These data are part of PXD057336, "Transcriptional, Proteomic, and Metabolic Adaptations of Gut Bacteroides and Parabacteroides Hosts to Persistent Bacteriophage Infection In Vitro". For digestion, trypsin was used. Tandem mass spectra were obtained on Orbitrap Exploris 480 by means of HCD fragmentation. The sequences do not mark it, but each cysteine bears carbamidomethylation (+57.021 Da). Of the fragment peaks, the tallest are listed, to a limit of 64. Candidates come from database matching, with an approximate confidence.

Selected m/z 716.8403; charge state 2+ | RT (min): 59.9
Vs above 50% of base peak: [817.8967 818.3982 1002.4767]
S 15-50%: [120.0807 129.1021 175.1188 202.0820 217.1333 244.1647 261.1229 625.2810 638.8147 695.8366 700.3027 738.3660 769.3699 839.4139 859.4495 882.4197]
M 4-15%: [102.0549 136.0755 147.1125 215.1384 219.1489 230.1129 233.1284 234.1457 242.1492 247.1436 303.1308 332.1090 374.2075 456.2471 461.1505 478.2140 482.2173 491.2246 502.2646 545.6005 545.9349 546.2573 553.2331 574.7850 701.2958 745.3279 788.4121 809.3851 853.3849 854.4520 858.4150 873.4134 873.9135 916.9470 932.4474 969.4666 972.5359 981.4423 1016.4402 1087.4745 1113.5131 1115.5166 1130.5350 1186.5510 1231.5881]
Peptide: SNTQYTLFDESK [80%]; SNTQYTIFDESK [10%]
Leucine and isoleucine cannot be told apart here.
Measured neutral mass: 1431.666 Da
Fragment annotation, taking the likeliest candidate: 147.11 -> y(1) +K, 234.15 -> y(2) +S, 478.21 -> y(4) +DE, 625.28 -> y(5) +F, 738.37 -> y(6) +L, 839.41 -> y(7) +T, 1002.48 -> y(8) +Y, 1130.54 -> y(9) +Q, 1231.59 -> y(10) +T, 202.08 -> b(2) +SN, 303.13 -> b(3) +T, 129.10 -> y(1)-H2O, 1113.51 -> y(9)-NH3, 332.11 -> int DES, 102.05 -> E immonium, 120.08 -> F immonium, 136.08 -> Y immonium